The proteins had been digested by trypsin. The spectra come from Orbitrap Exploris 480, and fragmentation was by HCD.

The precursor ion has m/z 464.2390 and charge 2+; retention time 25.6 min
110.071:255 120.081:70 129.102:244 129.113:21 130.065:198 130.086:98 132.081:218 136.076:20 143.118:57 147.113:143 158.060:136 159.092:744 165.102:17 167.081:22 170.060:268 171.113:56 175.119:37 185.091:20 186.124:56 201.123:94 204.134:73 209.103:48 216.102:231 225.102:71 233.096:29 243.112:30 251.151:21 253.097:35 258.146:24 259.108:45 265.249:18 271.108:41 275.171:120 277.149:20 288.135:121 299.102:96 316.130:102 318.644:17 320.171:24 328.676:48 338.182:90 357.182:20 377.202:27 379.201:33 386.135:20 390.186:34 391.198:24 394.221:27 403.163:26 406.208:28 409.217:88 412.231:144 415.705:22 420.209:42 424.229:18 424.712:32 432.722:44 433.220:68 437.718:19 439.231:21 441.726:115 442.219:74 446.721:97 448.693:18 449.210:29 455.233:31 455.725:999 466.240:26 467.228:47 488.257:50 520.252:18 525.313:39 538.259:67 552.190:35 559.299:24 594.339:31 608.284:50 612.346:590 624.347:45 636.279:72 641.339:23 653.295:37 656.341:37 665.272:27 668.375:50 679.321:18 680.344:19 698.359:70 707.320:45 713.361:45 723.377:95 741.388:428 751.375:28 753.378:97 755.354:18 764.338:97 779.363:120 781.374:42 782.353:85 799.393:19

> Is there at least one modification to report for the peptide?
No, none.

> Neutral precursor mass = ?
With 1.00728 as the proton mass, (m/z − 1.00728) × 2 = 926.463 Da.

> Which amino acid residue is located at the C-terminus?
It is lysine (K).

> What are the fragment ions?
* 147.113 = y1 +K
* 204.134 = y2 +G
* 275.171 = y3 +A
* 412.231 = y4 +H
* 525.313 = y5 +L
* 612.346 = y6 +S
* 741.388 = y7 +E
* 316.130 = b2 +WE
* 403.163 = b3 +S
* 129.102 = y1-H2O
* 130.086 = y1-NH3
* 186.124 = y2-H2O
* 258.146 = y3-NH3
* 394.221 = y4-H2O
* 594.339 = y6-H2O
* 723.377 = y7-H2O
* 288.135 = a2
* 455.233 = precursor-H2O²⁺
* 455.725 = precursor-NH3²⁺
* 201.123 = int SL
* 209.103 = int HA
* 251.151 = int LH
* 320.171 = int SLH-H2O
* 338.182 = int SLH
* 409.217 = int SLHA
* 467.228 = int ESLH
* 110.071 = immonium H
* 159.092 = immonium W

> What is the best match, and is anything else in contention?
WESLHAGK [99%]